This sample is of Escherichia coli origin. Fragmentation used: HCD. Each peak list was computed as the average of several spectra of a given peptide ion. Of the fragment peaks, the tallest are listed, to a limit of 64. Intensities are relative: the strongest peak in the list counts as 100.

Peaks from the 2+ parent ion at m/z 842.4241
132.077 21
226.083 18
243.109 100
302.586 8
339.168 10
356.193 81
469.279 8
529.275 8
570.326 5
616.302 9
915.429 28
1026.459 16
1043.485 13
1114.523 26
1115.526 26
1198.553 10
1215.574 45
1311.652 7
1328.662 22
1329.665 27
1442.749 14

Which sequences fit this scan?
NQLLTAQGNQSSGHTK (99%)

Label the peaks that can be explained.
m/z 243.109: b2
m/z 356.193: b3
m/z 1215.574: y12
m/z 915.429: y9
m/z 1329.665: y13 iso1
m/z 1115.526: y11 iso1
m/z 1114.523: y11
m/z 1328.662: y13
m/z 226.083: b2-NH3
m/z 1026.459: y10-NH3
m/z 1043.485: y10
m/z 1198.553: y12-NH3
m/z 339.168: b3-NH3
m/z 616.302: y6
m/z 469.279: b4
m/z 529.275: y5
m/z 570.326: b5

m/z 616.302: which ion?
Peak m/z 616.302 -> y6: the last 6 residues (SSGHTK), charge 1+.

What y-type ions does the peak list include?
y5, y6, y9, y10, y11, y12 and y13.

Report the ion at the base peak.
The m/z 243.109 peak is b2, meaning the first 2 residues (NQ), charge 1+.

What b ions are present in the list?
b2, b3, b4 and b5.